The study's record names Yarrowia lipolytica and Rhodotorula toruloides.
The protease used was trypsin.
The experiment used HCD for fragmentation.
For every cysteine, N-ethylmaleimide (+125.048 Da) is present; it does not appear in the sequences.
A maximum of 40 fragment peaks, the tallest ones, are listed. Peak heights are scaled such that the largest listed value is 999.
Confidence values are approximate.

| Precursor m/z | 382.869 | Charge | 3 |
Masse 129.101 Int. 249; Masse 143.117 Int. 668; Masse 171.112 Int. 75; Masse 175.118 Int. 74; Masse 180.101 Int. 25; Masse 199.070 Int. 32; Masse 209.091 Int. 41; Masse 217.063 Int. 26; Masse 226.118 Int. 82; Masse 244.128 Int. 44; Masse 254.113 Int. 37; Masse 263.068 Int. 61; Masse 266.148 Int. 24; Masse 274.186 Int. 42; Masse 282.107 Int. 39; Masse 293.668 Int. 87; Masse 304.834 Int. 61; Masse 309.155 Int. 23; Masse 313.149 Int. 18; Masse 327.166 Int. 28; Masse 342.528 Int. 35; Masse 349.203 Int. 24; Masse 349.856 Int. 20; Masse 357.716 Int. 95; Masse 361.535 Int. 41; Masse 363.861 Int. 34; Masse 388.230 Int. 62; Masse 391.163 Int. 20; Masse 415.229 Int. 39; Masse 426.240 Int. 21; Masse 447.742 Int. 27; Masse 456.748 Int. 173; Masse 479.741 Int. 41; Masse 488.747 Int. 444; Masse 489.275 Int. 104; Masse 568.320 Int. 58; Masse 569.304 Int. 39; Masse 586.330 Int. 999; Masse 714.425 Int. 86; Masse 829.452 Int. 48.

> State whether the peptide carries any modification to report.
Yes. To be listed: oxidation on M3.

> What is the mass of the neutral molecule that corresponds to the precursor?
The m/z less the proton mass (1.00728), all multiplied by 3, is 1145.585 Da.

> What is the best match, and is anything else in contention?
GLM(ox)DKPTNVR (0.99)

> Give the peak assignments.
- 175.118: y1
- 274.186: y2
- 388.230: y3
- 489.275: y4
- 586.330: y5
- 293.668: y5^2+
- 714.425: y6
- 357.716: y6^2+
- 829.452: y7
- 415.229: y7^2+
- 488.747: y8^2+
- 363.861: y9^3+
- 171.112: b2
- 568.320: y5-H2O
- 569.304: y5-NH3
- 349.203: y6-NH3^2+
- 456.748: y8-CH4SO^2+
- 479.741: y8-H2O^2+
- 143.117: a2
- 361.535: parent-CH4SO^3+
- 244.128: int(DK)
- 263.068: int(M(ox)D)
- 313.149: int(PTN)
- 391.163: int(M(ox)DK)